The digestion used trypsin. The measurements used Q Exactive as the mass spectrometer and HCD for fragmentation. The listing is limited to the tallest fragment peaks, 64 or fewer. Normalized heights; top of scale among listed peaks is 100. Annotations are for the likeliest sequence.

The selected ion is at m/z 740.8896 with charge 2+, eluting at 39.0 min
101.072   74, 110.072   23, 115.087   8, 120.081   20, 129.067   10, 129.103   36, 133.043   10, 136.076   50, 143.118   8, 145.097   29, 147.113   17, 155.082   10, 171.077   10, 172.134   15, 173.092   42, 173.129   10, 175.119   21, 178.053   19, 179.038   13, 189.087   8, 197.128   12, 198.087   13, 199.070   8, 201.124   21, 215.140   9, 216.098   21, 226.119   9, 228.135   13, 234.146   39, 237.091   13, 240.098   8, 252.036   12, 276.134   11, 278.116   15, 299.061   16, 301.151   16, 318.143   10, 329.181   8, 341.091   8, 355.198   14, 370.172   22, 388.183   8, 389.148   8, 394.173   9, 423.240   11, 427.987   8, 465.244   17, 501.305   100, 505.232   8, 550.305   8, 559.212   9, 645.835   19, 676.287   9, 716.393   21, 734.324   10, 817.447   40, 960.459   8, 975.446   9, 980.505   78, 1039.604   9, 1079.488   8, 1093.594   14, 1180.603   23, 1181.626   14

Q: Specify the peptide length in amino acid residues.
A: A total of 14 residues.

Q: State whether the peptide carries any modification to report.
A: No, nothing to report.

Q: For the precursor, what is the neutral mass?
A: 1479.765 Da, which is the difference m/z − 1.00728 multiplied by 2.

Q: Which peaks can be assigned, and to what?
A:
101.072	imm. Q
129.103	y1-H2O
136.076	imm. Y
145.097	a2
147.113	y1
155.082	b2-H2O
171.077	internal-TS-H2O
173.092	b2
173.129	internal-SL-CO
189.087	internal-TS
198.087	internal-QS-H2O
201.124	internal-SL
216.098	internal-QS
226.119	internal-QP
234.146	y2
301.151	b3
329.181	internal-QSL
355.198	internal-PGIS
370.172	b4-H2O
388.183	b4
501.305	y5
645.835	y12-H2O^2+
716.393	y7
817.447	y8
980.505	y9
1093.594	y10

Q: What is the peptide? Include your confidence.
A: {"TAQSLYTSQPGISK": 0.99}